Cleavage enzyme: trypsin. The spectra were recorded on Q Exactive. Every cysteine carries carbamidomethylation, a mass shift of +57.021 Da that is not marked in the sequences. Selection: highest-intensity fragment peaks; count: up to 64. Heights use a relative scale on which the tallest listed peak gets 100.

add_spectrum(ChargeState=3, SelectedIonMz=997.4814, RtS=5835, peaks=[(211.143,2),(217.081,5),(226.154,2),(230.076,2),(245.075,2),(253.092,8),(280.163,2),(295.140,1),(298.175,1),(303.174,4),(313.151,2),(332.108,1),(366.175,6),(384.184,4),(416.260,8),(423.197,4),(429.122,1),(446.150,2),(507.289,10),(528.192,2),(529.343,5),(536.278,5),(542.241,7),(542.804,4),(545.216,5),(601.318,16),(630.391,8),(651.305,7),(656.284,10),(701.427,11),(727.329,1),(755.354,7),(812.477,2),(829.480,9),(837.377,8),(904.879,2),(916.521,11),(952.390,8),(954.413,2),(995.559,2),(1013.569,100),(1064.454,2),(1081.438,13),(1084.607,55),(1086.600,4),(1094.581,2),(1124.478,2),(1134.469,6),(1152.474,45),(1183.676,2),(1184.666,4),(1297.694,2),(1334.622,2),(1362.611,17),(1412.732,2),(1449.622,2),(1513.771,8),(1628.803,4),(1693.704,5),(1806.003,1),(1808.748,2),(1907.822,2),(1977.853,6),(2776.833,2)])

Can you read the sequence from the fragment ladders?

The precursor ion at m/z 997.4814 carries charge 3+, so its neutral mass is 2989.422 Da.

y series from the C-terminal end, starting value H2O + H+ (19.018):
y2 303.174: +284.156 = possibly Q + R (order not shown)
y3 416.260: +113.086 = L/I
y4 529.343: +113.083 = L/I
y5 630.391: +101.048 = T
y6 701.427: +71.036 = A
y7 829.480: +128.053 = Q
y8 916.521: +87.041 = S
y9 1013.569: +97.048 = P
y10 1084.607: +71.038 = A
y11 1183.676: +99.069 = V
y13 1412.732: +229.056 = possibly D + N (order not shown)
y15 1628.803: +216.071 = possibly D + T, or E + S (order not shown)
From the end of the y ladder to the whole peptide (MH+): 1361.63 = a stretch that the mass alone does not identify

b ions: N-terminus first, starting mass one proton (1.007):
b2 253.092: +252.085 = possibly D + H (order not shown)
b3 366.175: +113.083 = L/I
b4 423.197: +57.022 = G
b5 536.278: +113.081 = L/I
b6 651.305: +115.027 = D
b 837.377: +186.072 = possibly W, or A + D, or E + G (order not shown)
b 952.390: +115.013 = D
b 1081.438: +129.048 = E
b 1152.474: +71.036 = A
b 1362.611: +210.137 = possibly L/I + P (order not shown)
b 1693.704: +331.093 = a stretch that the mass alone does not identify
b 1977.853: +284.149 = possibly Q + R (order not shown)

Given the precursor mass, the b ion at 1693.704 and the y ion at 1412.732 break bonds that are 115.00 apart: D
Given the precursor mass, the b ion at 1693.704 and the y ion at 1183.676 break bonds that are 114.06 apart: N

The steps fix (252.085 Da)LGLD(186.072 Da)DEA(210.137 Da)(216.071 Da)DNVAPSQATLL(284.156 Da), where a mass stands for residues that they leave open. Read L as L or I.

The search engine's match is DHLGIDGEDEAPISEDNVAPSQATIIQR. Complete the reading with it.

252.085: DH, 252.086 by calculation
186.072: GE, 186.064 by calculation
210.137: PI, 210.137 by calculation
216.071: SE, 216.075 by calculation
284.156: QR, 284.160 by calculation
Whole peptide: calculated 2989.426 Da, measured 2989.422.

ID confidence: 0.99
Peaks accounted for:
mz,ion
211.143,int. PI
217.081,int. SE
230.076,int. DN
245.075,int. ED
253.092,b2
280.163,int. PIS-H2O
295.140,int. PSQ-H2O
298.175,int. PIS
303.174,y2
313.151,int. PSQ
332.108,int. SED
366.175,b3
384.184,int. APSQ
416.260,y3
423.197,b4
446.150,int. SEDN
507.289,y9 2+
529.343,y4
536.278,b5
542.241,int. PISED
542.804,y10 2+
630.391,y5
651.305,b6
656.284,int. PISEDN
701.427,y6
829.480,y7
837.377,b8
916.521,y8
952.390,b9
995.559,y9-H2O
1013.569,y9
1081.438,b10
1084.607,y10
1124.478,a11
1134.469,b11-H2O
1152.474,b11
1183.676,y11
1334.622,a13
1362.611,b13
1412.732,y13
1449.622,b14
1628.803,y15
1693.704,b16
1977.853,b19